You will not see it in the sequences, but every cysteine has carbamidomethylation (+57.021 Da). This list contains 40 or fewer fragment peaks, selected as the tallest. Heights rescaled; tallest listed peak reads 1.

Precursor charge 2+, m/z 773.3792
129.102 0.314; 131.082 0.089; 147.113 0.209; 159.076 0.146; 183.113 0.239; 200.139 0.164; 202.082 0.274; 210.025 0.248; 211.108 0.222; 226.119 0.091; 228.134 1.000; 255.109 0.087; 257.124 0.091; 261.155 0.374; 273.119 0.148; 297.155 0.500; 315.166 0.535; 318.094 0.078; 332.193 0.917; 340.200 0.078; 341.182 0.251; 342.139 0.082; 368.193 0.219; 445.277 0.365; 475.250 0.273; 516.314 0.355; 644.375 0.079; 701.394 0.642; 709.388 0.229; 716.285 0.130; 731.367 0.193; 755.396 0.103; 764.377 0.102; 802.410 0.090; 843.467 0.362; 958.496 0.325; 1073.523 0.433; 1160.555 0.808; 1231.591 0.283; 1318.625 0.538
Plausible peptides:
1) INSASDDAAGQAIANK (prob. 99%)
Chemical formula: C62H104N20O26; Calculated monoisotopic mass: 1544.7431 Da; Share of listed intensity explained: 83%; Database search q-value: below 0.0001; Observed mass: 1544.744 Da; Order not shown by the fragments: I1-N2
Assigned peaks:
y1-18	129.10
internal-SA-28	131.08
y1	147.11
internal-SA	159.08
a2	200.14
internal-NS	202.08
b2-17	211.11
b2	228.13
internal-NSA-18	255.11
internal-AGQ	257.12
y2	261.16
internal-NSA	273.12
b3-18	297.16
b3	315.17
internal-SDD	318.09
y3	332.19
b4-18	368.19
y4	445.28
y5	516.31
y6	644.38
y7	701.39
precursor-18^2	764.38
y9	843.47
y10	958.50
y11	1073.52
y12	1160.56
y13	1231.59
y14	1318.63

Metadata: Proteins were cut into peptides with trypsin. Fragmentation: HCD; instrument: Q Exactive HF-X.